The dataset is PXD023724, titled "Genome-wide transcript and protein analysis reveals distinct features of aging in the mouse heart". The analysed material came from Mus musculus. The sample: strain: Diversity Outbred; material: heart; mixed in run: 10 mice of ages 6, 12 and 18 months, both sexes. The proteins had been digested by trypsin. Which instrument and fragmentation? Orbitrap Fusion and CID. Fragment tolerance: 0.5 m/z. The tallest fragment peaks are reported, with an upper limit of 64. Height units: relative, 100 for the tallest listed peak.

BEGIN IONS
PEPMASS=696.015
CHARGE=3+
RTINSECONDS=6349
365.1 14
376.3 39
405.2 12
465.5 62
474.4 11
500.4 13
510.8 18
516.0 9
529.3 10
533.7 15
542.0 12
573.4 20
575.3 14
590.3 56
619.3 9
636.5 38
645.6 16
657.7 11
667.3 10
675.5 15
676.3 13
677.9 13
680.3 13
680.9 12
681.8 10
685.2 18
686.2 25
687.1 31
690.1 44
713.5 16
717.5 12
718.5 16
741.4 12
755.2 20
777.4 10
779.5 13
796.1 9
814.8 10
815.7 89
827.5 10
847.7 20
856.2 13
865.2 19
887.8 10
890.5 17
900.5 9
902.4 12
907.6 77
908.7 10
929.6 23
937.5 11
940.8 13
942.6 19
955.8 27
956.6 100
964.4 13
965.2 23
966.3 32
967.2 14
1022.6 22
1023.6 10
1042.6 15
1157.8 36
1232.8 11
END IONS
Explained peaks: 474.4 = y4 | 779.5 = y7 | 907.6 = y8 | 1157.8 = y10 | 636.5 = y11++ | 814.8 = y14++ | 865.2 = y15++ | 573.4 = b3 | 815.7 = b5 | 929.6 = b6 | 465.5 = b6++ | 1042.6 = b7 | 590.3 = b8++ | 956.6 = b15++ | 645.6 = b9-H2O++ | 847.7 = b13-H2O++ | 908.7 = y8 M+1
Peptide: [+229.1629]-QTNLENLDQAFSVAER with a sodium ion in place of a proton (+21.982 Da) (unlocalised) (confidence 90%)
Protein match: Plectin (Plec, Q9QXS1)
Position in protein: 361-376
Taxon: Mus musculus